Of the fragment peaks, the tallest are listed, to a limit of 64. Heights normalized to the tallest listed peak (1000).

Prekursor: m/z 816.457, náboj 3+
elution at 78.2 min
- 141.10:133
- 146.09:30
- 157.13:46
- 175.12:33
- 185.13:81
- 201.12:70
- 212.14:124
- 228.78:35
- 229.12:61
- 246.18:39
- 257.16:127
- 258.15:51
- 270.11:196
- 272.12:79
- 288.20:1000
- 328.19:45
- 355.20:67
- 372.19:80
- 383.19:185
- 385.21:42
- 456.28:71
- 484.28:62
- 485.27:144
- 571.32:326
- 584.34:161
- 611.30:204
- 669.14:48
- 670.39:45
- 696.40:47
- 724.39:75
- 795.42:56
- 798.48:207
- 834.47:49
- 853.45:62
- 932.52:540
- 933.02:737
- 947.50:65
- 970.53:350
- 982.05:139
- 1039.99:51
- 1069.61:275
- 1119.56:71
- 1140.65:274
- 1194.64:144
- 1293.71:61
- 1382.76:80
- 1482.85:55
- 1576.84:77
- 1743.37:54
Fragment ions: 175.12 -> y1+, 288.20 -> y2+, 571.32 -> y5+, 670.39 -> y6+, 798.48 -> y7+, 970.53 -> y9+, 1069.61 -> y10+, 1140.65 -> y11+, 1382.76 -> y13+, 932.52 -> y18++, 982.05 -> y19++, 257.16 -> b2+, 372.19 -> b3+, 485.27 -> b4+, 584.34 -> b5+, 853.45 -> b8+, 1194.64 -> b11+, 157.13 -> IA-CO internal, 185.13 -> IA internal, 201.12 -> DI-CO internal, 229.12 -> DI internal, 270.11 -> PGD internal, 272.12 -> VGD internal, 328.19 -> DIV internal, 383.19 -> PGDI internal, 385.21 -> GDIV internal, 456.28 -> KDIV internal, 611.30 -> PGDIVE internal, 933.02 -> y18++ iso1
Shortlist:
- [+57.0215]-AKDIVPGDIVEIAVGDKVPADIR (60%)
- AK[+57.0215]DIVPGDIVEIAVGDKVPADIR (10%)
- something else (30%)
Observed mass: 2446.349 Da

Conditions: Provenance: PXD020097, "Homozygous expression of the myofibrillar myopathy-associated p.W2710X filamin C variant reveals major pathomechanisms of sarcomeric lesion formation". In terms of species, the sample is from Mus musculus. Sample details: material: soleus muscle fiber sarcoplasm, laser-microdissected; extract: tryptic digest. Proteins were cut into peptides with trypsin. Acquisition was done on Q Exactive.